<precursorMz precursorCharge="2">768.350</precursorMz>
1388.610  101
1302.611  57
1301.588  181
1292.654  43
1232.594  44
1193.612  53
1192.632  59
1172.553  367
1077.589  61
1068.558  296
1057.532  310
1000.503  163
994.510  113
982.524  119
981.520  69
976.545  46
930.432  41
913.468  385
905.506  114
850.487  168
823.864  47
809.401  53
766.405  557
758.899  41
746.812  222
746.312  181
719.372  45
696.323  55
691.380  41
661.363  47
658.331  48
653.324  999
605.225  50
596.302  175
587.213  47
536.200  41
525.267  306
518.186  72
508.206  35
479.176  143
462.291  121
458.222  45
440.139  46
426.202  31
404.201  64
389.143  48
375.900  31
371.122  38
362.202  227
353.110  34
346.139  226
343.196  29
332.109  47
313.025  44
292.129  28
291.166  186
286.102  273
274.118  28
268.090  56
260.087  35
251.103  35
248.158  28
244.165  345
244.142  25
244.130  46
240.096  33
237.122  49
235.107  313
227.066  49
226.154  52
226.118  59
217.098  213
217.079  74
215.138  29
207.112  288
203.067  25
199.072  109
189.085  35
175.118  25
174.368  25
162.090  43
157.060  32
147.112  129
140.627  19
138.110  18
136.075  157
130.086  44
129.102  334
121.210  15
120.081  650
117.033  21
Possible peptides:
1) FSEDGSFIGAYAGSK | almost certain
Modified residues: none | Molecular formula: C69H98N16O24 | Monoisotopic mass: 1534.6940 Da | Bond coverage: 13 of 14 | Protein's organism: Homo sapiens | Observed mass: 1534.685 Da | Order taken from the database: G13-S14
Explained peaks: {"120.081": "immonium F", "129.102": "y1-H2O+", "130.086": "y1-NH3+", "136.075": "immonium Y", "147.112": "y1+", "189.085": "int(SE-CO)", "199.072": "int(SE-H2O)", "207.112": "a2+", "217.079": "int(SE)", "217.098": "b2-H2O+", "235.107": "b2+", "260.087": "int(DGS)", "274.118": "int(GSF-H2O)", "291.166": "y3+", "292.129": "int(GSF)", "332.109": "int(SED)", "346.139": "b3-H2O+", "362.202": "y4+", "479.176": "b4+", "508.206": "a5+", "518.186": "b5-H2O+", "525.267": "y5+", "536.200": "b5+", "596.302": "y6+", "605.225": "b6-H2O+", "653.324": "y7+", "766.405": "y8+", "913.468": "y9+", "1000.503": "y10+", "1057.532": "y11+", "1172.553": "y12+", "1301.588": "y13+", "1388.610": "y14+"}

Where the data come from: Biological source: Homo sapiens. The experiment used HCD for fragmentation.